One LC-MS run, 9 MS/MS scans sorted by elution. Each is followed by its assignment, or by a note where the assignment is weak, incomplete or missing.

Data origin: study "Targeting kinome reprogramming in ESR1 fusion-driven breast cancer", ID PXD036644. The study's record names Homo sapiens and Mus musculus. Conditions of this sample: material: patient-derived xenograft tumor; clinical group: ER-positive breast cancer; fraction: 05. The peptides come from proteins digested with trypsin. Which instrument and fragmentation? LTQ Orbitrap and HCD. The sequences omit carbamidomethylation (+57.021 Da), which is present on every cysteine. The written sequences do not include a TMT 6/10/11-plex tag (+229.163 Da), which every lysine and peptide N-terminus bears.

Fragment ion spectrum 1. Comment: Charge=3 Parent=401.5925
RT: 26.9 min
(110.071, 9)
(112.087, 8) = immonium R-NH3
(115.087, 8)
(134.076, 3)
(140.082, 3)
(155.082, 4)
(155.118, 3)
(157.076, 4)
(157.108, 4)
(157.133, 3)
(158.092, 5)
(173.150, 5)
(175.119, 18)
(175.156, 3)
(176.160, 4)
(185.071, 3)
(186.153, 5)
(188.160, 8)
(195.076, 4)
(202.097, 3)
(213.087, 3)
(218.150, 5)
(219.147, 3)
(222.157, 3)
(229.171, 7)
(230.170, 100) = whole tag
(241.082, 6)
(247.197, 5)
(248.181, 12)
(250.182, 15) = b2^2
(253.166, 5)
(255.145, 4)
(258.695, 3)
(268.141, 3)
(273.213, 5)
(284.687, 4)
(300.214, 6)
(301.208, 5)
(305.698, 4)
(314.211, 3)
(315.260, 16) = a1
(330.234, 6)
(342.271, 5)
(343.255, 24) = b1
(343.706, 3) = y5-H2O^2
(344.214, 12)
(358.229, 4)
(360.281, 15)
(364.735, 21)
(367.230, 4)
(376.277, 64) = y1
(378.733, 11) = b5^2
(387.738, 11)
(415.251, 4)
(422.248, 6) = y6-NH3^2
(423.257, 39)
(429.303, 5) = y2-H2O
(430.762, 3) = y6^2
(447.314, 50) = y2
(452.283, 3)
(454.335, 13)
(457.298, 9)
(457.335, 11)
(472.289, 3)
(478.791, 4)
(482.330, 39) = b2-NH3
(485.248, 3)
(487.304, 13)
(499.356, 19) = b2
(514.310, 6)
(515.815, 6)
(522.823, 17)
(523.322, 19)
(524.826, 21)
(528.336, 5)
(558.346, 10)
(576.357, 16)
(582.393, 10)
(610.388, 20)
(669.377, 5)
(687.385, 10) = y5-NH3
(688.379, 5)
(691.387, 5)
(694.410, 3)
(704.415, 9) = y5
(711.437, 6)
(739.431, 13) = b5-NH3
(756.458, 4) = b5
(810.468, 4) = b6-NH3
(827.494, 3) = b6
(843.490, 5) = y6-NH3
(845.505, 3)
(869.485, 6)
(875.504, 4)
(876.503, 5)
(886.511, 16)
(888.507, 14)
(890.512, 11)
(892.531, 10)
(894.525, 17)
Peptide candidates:
- LRAADAK - 0.25
Precursor neutral mass: 1201.756 Da

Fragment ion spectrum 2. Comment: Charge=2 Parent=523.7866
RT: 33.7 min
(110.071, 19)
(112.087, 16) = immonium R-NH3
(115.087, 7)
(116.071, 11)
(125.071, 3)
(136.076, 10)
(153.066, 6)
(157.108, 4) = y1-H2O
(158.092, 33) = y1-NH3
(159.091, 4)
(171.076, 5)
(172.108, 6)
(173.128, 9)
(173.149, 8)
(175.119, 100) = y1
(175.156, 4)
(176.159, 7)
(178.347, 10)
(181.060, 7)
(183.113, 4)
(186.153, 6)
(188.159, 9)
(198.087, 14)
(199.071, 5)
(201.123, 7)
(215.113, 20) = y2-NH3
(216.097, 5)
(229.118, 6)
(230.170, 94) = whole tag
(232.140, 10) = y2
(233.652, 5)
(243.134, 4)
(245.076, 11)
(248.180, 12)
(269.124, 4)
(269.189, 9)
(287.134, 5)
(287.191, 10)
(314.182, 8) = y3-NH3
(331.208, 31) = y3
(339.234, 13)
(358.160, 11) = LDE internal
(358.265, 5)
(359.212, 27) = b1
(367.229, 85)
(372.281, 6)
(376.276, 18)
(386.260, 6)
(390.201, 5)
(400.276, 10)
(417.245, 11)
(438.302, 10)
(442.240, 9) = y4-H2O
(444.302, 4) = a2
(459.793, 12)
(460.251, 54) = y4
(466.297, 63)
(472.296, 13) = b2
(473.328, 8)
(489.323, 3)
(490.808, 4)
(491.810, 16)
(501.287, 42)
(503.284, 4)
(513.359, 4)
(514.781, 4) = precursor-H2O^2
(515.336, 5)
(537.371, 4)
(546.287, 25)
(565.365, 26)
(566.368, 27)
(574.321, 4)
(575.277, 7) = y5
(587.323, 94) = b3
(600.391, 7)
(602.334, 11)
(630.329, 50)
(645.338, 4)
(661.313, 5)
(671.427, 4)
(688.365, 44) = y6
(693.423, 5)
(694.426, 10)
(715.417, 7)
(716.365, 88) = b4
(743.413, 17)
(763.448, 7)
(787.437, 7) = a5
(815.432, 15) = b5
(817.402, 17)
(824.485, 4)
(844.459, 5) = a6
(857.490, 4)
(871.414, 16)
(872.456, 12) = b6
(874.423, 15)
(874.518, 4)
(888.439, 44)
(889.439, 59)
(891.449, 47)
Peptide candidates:
- ELDEVGR - 0.90
Calculated monoisotopic mass: 1045.5607 Da | Precursor mass error: -1.9 ppm | Share of listed intensity explained: 42% | Precursor neutral mass: 1045.559 Da

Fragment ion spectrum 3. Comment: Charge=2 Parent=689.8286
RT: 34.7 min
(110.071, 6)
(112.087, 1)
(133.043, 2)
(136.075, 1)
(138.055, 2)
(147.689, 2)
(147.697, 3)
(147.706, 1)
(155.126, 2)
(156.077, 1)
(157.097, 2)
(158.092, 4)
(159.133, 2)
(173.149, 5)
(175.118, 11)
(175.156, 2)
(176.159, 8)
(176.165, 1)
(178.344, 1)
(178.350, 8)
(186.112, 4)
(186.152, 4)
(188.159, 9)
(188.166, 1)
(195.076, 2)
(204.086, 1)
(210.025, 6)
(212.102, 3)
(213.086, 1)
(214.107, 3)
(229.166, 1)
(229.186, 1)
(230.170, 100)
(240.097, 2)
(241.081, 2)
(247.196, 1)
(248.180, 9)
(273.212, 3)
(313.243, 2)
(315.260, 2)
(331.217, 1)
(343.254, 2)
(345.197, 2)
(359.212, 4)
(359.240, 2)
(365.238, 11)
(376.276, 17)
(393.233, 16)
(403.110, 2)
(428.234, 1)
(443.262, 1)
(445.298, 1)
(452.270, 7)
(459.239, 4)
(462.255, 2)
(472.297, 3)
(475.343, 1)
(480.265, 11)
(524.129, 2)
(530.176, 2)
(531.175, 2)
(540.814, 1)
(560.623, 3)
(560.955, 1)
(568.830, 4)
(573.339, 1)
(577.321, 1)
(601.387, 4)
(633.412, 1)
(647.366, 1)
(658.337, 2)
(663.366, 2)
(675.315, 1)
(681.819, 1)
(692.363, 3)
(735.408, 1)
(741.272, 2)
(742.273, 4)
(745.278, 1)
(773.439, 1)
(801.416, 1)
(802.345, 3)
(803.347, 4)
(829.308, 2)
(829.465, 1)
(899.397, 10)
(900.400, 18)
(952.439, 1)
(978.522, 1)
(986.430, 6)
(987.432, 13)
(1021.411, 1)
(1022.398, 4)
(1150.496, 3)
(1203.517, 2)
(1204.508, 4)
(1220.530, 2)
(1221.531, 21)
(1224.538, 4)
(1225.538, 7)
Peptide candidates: unidentified
Precursor neutral mass: 1377.643 Da

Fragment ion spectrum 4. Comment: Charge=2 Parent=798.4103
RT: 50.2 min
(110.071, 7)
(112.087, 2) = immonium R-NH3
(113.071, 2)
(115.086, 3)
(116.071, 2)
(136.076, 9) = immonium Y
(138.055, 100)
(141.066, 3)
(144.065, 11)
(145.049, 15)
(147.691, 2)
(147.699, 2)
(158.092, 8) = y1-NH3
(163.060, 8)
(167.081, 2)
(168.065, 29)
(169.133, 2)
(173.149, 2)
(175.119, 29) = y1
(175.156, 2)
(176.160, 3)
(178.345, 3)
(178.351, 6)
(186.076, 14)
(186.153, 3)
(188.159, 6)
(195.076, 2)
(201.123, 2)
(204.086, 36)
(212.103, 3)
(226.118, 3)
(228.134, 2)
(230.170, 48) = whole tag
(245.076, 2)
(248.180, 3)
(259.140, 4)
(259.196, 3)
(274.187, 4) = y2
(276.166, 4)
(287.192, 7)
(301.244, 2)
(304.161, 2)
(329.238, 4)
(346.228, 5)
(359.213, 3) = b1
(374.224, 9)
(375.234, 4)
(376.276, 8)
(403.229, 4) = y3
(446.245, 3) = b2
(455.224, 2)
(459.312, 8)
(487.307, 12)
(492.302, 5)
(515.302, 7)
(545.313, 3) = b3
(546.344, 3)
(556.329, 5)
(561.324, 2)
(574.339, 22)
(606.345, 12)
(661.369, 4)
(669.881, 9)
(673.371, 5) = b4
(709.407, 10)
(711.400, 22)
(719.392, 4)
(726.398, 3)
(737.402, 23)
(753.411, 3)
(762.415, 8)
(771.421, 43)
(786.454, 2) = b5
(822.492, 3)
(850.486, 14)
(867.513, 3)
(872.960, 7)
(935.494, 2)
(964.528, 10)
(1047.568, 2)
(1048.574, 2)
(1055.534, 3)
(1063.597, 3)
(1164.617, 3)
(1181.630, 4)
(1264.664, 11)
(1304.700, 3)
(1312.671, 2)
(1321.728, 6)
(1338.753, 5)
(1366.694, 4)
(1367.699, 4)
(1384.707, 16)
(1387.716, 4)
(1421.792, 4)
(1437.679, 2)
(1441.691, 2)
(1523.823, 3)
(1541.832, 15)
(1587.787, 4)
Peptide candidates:
- ESVQLYEDEVR - 0.70
Precursor neutral mass: 1594.806 Da

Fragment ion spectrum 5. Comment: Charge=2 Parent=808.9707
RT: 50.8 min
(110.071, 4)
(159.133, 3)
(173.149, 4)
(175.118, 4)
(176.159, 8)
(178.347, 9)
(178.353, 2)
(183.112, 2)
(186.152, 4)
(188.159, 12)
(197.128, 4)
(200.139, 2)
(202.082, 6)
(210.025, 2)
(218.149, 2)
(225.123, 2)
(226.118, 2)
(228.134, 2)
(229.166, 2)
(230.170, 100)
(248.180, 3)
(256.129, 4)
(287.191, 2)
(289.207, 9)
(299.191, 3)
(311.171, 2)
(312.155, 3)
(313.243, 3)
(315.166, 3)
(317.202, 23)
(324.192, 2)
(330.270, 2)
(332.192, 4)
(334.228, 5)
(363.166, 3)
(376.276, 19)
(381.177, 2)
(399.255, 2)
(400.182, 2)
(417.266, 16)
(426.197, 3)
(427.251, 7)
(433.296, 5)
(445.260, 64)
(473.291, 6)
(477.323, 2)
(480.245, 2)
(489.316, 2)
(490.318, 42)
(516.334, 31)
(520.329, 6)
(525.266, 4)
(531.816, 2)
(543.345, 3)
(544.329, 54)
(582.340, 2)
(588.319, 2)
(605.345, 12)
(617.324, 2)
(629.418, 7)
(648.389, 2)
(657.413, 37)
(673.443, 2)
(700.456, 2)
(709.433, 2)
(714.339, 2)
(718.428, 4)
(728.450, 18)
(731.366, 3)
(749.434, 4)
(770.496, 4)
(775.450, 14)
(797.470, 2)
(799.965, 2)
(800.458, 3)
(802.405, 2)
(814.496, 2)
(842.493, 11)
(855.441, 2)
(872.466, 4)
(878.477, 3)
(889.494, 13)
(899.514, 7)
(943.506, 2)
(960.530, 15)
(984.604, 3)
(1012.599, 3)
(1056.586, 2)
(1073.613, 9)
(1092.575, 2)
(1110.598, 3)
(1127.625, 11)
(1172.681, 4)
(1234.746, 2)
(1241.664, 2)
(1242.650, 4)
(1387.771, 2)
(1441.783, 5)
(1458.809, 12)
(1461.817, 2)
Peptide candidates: unidentified
Precursor neutral mass: 1615.927 Da

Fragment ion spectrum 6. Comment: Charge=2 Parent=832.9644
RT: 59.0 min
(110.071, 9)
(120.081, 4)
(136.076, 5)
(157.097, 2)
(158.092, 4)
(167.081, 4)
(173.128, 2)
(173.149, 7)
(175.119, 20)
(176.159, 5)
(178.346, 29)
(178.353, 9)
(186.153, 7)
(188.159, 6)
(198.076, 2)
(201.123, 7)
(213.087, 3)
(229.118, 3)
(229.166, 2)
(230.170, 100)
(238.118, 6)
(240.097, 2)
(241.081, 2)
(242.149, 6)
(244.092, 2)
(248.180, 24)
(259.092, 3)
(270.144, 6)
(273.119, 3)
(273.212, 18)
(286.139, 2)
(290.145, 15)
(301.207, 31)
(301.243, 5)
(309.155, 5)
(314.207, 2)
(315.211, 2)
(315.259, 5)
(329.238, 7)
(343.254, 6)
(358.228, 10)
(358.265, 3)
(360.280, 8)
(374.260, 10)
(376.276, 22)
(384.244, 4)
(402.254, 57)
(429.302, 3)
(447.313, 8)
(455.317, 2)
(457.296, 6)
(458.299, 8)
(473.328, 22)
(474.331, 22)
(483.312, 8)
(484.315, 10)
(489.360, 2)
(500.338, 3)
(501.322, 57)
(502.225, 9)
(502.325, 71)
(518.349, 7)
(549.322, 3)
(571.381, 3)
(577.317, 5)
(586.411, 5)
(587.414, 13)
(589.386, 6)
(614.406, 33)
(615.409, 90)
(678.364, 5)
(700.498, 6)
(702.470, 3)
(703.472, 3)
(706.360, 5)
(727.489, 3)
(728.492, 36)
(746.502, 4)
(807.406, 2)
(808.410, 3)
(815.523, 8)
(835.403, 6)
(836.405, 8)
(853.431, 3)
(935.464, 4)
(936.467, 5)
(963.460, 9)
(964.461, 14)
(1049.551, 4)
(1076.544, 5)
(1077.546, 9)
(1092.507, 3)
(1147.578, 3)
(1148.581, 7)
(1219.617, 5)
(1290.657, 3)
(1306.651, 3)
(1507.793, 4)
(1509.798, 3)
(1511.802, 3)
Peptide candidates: unassigned
Precursor neutral mass: 1663.914 Da

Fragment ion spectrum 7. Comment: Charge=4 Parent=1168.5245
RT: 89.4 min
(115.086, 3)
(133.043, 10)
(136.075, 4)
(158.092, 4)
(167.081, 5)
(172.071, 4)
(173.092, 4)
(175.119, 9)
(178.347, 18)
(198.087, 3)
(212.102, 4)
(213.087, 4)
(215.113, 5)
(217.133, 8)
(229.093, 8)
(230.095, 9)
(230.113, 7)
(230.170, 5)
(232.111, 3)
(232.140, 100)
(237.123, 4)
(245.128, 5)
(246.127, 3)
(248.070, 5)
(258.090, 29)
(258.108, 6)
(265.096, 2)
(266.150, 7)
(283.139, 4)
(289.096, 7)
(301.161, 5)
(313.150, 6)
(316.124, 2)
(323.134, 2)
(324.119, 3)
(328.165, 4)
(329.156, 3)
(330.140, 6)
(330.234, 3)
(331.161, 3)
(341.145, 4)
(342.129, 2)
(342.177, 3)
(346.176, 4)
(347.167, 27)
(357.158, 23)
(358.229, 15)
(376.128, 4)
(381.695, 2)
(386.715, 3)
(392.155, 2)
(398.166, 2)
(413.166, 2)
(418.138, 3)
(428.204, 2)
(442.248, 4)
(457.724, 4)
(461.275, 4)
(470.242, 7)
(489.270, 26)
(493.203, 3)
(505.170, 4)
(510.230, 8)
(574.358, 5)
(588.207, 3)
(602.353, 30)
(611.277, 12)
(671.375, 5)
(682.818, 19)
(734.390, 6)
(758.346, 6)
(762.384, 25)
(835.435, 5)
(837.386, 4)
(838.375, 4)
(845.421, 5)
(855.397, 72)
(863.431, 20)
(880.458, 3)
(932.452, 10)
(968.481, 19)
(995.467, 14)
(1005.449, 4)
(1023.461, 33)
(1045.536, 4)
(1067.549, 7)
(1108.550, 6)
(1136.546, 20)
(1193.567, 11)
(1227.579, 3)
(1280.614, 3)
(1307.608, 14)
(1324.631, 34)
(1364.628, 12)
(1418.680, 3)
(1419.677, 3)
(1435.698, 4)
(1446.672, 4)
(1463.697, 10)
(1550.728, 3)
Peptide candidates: no reliable match
Precursor neutral mass: 4670.069 Da

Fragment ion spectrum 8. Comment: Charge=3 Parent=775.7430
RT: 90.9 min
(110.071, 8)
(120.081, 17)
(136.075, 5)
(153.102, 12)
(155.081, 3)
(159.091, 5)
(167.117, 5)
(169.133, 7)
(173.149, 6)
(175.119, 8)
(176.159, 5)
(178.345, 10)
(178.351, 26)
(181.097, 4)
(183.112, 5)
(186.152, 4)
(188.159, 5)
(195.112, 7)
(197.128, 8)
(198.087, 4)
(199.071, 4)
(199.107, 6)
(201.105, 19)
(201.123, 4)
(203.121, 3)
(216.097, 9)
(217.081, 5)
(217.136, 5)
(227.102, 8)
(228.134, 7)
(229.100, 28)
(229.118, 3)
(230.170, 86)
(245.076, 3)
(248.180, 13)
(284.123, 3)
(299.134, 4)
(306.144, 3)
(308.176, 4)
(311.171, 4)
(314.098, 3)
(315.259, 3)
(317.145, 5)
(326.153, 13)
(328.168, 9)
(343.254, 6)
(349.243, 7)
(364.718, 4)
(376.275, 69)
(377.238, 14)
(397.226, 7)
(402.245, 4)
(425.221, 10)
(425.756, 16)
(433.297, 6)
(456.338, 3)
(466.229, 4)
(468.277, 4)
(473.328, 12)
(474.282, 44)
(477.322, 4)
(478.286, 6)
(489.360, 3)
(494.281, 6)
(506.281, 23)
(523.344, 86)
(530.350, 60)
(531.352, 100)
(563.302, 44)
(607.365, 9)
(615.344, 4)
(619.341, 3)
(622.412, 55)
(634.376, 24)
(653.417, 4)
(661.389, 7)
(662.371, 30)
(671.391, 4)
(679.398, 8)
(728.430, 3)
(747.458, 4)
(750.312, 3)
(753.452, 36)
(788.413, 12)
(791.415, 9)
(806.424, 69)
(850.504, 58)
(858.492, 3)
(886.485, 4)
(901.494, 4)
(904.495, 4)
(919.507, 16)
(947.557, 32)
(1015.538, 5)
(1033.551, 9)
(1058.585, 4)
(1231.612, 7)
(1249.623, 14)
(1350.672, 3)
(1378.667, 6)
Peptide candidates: no reliable match
Precursor neutral mass: 2324.207 Da

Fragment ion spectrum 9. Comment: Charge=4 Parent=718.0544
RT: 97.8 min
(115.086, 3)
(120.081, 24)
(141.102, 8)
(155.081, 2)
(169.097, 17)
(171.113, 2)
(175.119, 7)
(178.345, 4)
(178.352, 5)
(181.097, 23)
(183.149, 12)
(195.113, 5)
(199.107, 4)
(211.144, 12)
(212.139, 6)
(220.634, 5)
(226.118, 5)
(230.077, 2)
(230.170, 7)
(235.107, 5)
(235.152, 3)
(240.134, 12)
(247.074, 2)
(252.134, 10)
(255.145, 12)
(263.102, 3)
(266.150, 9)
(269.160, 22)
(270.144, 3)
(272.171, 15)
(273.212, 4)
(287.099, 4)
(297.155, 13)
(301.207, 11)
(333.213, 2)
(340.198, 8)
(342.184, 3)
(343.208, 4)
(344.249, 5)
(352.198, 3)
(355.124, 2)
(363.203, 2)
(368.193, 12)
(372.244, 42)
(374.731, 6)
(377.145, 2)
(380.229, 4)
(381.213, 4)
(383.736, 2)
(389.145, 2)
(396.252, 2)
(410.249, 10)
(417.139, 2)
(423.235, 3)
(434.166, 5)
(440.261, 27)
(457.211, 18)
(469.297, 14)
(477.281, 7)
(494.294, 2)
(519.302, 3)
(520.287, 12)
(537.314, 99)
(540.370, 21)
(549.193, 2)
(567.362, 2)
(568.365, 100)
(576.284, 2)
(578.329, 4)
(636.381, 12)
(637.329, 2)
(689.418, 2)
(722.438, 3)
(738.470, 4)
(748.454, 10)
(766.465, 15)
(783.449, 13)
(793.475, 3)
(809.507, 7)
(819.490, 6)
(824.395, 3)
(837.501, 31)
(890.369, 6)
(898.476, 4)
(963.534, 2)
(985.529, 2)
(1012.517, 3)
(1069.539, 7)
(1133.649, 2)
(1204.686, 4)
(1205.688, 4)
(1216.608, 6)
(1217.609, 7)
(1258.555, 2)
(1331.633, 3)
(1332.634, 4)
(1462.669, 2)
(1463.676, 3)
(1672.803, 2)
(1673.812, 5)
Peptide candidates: unidentified
Precursor neutral mass: 2868.188 Da